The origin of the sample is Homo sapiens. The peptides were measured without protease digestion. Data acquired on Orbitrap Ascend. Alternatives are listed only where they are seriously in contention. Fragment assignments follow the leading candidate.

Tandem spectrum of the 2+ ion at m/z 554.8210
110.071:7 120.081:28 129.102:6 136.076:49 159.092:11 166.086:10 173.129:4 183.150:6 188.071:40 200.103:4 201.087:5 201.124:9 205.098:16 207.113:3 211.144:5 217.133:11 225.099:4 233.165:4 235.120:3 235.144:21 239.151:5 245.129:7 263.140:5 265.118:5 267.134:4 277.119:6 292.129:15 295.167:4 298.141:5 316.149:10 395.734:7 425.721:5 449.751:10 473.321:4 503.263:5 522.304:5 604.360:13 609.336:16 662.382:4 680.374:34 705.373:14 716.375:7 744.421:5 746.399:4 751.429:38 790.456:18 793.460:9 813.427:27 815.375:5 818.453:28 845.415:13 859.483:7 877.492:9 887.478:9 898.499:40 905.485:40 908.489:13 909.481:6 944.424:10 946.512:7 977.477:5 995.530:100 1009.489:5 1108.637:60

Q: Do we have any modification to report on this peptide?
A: No, there is none to report.

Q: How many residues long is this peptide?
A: 9 residues.

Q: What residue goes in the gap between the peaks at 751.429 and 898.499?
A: Gap of 147.070 observed, consistent with residue mass 147.068 for phenylalanine (F).

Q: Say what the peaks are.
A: 473.321 y4 | 604.360 y5 +M | 751.429 y6 +F | 898.499 y7 +F | 449.751 y7(2+) | 211.144 b2 +LP | 201.124 y2-17 | 183.150 a2 | 1108.637 precursor | 120.081 imm F

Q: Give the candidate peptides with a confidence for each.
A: LPFFMVRKA
Confidence: very high
Likely interfering peptide: YSIRGQLSW (2+), giving 205.098 y1 | 292.129 y2 | 705.373 b6 | 746.399 y6 | 818.453 b7 | 859.483 y7 | 905.485 b8 | 946.512 y8